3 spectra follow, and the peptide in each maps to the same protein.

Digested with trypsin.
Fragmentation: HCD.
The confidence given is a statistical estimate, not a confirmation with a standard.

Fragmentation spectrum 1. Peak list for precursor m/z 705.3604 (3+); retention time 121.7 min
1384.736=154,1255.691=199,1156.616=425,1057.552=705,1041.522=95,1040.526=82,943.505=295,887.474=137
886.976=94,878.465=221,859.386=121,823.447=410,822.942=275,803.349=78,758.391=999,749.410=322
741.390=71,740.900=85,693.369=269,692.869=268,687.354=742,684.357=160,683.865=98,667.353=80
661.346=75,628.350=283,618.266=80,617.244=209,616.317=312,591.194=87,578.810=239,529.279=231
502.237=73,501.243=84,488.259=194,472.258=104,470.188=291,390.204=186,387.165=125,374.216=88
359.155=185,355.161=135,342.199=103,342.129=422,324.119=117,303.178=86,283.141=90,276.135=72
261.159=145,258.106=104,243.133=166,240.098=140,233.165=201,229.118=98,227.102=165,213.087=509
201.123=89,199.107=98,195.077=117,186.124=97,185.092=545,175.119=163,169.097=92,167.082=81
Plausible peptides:
#1 DPEQFIEVVNK[Carbamidomethyl]AAQNAQR, probability 0.90
Interpreted peaks:
1384.736=154 (y12),1255.691=199 (y11),1156.616=425 (y10),1057.552=705 (y9),1041.522=95 (y9-NH3 M+1),1040.526=82 (y9-NH3),943.505=295 (y8),887.474=137 (y15^2 M+1)
886.976=94 (y15^2),878.465=221 (y15-NH3^2),859.386=121 (b7),823.447=410 (y14^2 M+1),822.942=275 (y14^2),803.349=78 (unassigned),758.391=999 (y7),749.410=322 (y13^2)
741.390=71 (unassigned),740.900=85 (y13-NH3^2),693.369=269 (y12^2 M+1),692.869=268 (y12^2),687.354=742 (y6),684.357=160 (y12-NH3^2),683.865=98 (y12-H2O^2),667.353=80 (unassigned)
661.346=75 (unassigned),628.350=283 (y11^2),618.266=80 (unassigned),617.244=209 (unassigned),616.317=312 (y5),591.194=87 (unassigned),578.810=239 (y10^2),529.279=231 (y9^2)
502.237=73 (unassigned),501.243=84 (unassigned),488.259=194 (y4),472.258=104 (y8^2),470.188=291 (b4),390.204=186 (int FIE),387.165=125 (unassigned),374.216=88 (y3)
359.155=185 (unassigned),355.161=135 (int PEQ),342.199=103 (unassigned),342.129=422 (b3),324.119=117 (b3-H2O),303.178=86 (y2),283.141=90 (unassigned),276.135=72 (int QF)
261.159=145 (int FI),258.106=104 (unassigned),243.133=166 (int IE),240.098=140 (unassigned),233.165=201 (int FI-CO),229.118=98 (int EV),227.102=165 (int PE),213.087=509 (b2)
201.123=89 (int EV-CO),199.107=98 (int PE-CO),195.077=117 (b2-H2O),186.124=97 (unassigned),185.092=545 (a2),175.119=163 (y1),169.097=92 (unassigned),167.082=81 (unassigned)

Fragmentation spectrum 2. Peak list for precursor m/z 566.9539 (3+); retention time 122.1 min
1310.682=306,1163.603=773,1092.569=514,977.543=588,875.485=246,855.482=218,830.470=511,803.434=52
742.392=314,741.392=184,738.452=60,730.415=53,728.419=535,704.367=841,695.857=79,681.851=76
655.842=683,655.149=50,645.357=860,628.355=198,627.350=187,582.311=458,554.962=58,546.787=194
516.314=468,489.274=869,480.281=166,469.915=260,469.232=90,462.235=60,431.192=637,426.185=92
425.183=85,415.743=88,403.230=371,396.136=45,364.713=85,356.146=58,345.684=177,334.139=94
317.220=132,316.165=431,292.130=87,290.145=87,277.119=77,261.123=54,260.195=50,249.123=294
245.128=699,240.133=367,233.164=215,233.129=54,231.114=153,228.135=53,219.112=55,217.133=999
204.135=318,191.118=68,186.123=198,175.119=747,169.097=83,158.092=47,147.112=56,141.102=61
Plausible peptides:
#1 GAYPFADFK[Carbamidomethyl]EIIDR, probability 0.90
Interpreted peaks:
1310.682=306 (y10),1163.603=773 (y9),1092.569=514 (y8),977.543=588 (y7),875.485=246 (unassigned),855.482=218 (unassigned),830.470=511 (y6),803.434=52 (unassigned)
742.392=314 (unassigned),741.392=184 (unassigned),738.452=60 (unassigned),730.415=53 (unassigned),728.419=535 (unassigned),704.367=841 (y11^2),695.857=79 (y11-NH3^2),681.851=76 (unassigned)
655.842=683 (y10^2),655.149=50 (unassigned),645.357=860 (y5),628.355=198 (unassigned),627.350=187 (y5-H2O),582.311=458 (y9^2),554.962=58 (unassigned),546.787=194 (y8^2)
516.314=468 (y4),489.274=869 (y7^2),480.281=166 (unassigned),469.915=260 (y11^3),469.232=90 (unassigned),462.235=60 (int FK[Carbamidomethyl]E),431.192=637 (int PFAD),426.185=92 (unassigned)
425.183=85 (unassigned),415.743=88 (y6^2),403.230=371 (y3),396.136=45 (unassigned),364.713=85 (unassigned),356.146=58 (unassigned),345.684=177 (unassigned),334.139=94 (int FAD)
317.220=132 (unassigned),316.165=431 (int PFA),292.130=87 (b3),290.145=87 (y2),277.119=77 (unassigned),261.123=54 (int YP),260.195=50 (unassigned),249.123=294 (unassigned)
245.128=699 (int PF),240.133=367 (unassigned),233.164=215 (unassigned),233.129=54 (int YP-CO),231.114=153 (unassigned),228.135=53 (unassigned),219.112=55 (int FA),217.133=999 (int PF-CO)
204.135=318 (unassigned),191.118=68 (int FA-CO),186.123=198 (unassigned),175.119=747 (y1),169.097=83 (unassigned),158.092=47 (y1-NH3),147.112=56 (unassigned),141.102=61 (unassigned)

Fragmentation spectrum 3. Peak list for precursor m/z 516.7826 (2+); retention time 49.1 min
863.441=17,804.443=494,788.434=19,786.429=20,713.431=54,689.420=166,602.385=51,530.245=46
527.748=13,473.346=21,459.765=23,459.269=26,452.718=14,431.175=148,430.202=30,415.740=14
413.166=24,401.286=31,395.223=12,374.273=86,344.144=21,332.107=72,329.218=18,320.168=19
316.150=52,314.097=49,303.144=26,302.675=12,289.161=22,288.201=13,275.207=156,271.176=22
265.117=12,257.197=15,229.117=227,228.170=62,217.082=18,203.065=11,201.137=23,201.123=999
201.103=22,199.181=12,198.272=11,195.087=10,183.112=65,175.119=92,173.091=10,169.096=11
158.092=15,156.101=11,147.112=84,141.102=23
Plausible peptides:
#1 DLN[Deamidated]SEVVKK, probability 0.99
Interpreted peaks:
863.441=17 (unassigned),804.443=494 (y7),788.434=19 (unassigned),786.429=20 (y7-H2O),713.431=54 (unassigned),689.420=166 (y6),602.385=51 (y5),530.245=46 (unassigned)
527.748=13 (unassigned),473.346=21 (y4),459.765=23 (unassigned),459.269=26 (y8^2),452.718=14 (unassigned),431.175=148 (b4),430.202=30 (unassigned),415.740=14 (unassigned)
413.166=24 (b4-H2O),401.286=31 (unassigned),395.223=12 (unassigned),374.273=86 (y3),344.144=21 (b3),332.107=72 (int N[Deamidated]SE),329.218=18 (unassigned),320.168=19 (unassigned)
316.150=52 (a3),314.097=49 (int N[Deamidated]SE-H2O),303.144=26 (unassigned),302.675=12 (unassigned),289.161=22 (unassigned),288.201=13 (unassigned),275.207=156 (y2),271.176=22 (unassigned)
265.117=12 (unassigned),257.197=15 (y2-H2O),229.117=227 (b2),228.170=62 (int VK),217.082=18 (int SE),203.065=11 (int N[Deamidated]S),201.137=23 (unassigned),201.123=999 (a2)
201.103=22 (unassigned),199.181=12 (unassigned),198.272=11 (unassigned),195.087=10 (unassigned),183.112=65 (unassigned),175.119=92 (unassigned),173.091=10 (unassigned),169.096=11 (unassigned)
158.092=15 (unassigned),156.101=11 (unassigned),147.112=84 (y1),141.102=23 (unassigned)

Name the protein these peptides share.
Thiol:disulfide interchange protein (B9G79_14560, A0A1Z3NB67, Bdellovibrio bacteriovorus).

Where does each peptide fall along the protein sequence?
DPEQFIEVVNKAAQNAQR (44-61), DLNSEVVKK (204-212), GAYPFADFKEIIDR (241-254).

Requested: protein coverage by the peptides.
Covered residues: 41/260 (16%).